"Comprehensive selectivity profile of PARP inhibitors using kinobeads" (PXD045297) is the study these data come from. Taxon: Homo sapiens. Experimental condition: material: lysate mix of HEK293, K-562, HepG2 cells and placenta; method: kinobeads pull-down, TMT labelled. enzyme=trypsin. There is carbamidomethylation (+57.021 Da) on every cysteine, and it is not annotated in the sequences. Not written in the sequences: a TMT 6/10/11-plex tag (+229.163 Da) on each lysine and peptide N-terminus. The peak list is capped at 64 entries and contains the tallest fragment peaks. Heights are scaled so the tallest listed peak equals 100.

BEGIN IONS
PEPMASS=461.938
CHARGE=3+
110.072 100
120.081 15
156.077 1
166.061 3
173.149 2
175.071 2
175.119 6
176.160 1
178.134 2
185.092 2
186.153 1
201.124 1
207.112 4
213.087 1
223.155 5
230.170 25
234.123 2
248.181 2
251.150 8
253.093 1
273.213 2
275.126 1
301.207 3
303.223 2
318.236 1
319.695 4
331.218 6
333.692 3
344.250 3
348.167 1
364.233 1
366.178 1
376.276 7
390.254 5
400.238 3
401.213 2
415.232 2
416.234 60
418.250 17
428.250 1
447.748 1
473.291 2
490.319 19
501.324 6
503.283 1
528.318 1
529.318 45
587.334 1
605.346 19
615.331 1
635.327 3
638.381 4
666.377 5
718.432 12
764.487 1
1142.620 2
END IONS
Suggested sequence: ADLHLDNK
How sure: near certain
Modified residues: only the fixed ones
Formula: C55[13C]8H104N14[15N]2O18
Share of listed intensity explained: 76%
Bonds covered: 7 of 7
From protein: Ketosamine-3-kinase (FN3KRP, Q9HA64)
Position in protein: 108-115
Organism: Homo sapiens
Fragment ions:
376.276: y(1)
490.319: y(2)
605.346: y(3)
718.432: y(4)
428.250: y(5)^2
301.207: b(1)
416.234: b(2)
529.318: b(3)
666.377: b(4)
333.692: b(4)^2
447.748: b(6)^2
473.291: y(2)-17
587.334: y(3)-18
273.213: a(1)
501.324: a(3)
638.381: a(4)
223.155: int. LH-28
251.150: int. LH
364.233: int. LHL
366.178: int. DLH
110.072: H immonium
230.170: intact tag